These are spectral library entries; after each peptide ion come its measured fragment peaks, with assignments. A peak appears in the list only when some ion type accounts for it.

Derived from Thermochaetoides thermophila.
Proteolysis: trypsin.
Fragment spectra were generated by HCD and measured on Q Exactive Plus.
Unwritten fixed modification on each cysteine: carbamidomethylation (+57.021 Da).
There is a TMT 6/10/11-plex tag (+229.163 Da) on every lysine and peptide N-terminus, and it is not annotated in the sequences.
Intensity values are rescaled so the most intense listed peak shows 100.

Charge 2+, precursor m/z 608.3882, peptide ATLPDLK
701.439|100 [y(4)]  489.359|75 [y(2)]  727.418|54 [b(5)]  515.338|54 [b(3)]  230.170|52 [tag ion]  402.254|41 [b(2)]  376.275|27 [y(1)]  301.206|27 [b(1)]
915.571|24 [y(6)]  814.523|16 [y(5)]  487.343|15 [a(3)]  273.212|11 [a(1)]  599.385|11 [parent-H2O(2+)]  586.374|8 [y(3)-H2O]  497.327|8 [b(3)-H2O]  840.502|8 [b(6)]
604.387|6 [y(3)]  374.259|5 [a(2)]  384.243|3 [b(2)-H2O]  351.223|3 [y(4)(2+)]  213.086|2 [internal PD]
How sure: high, 99%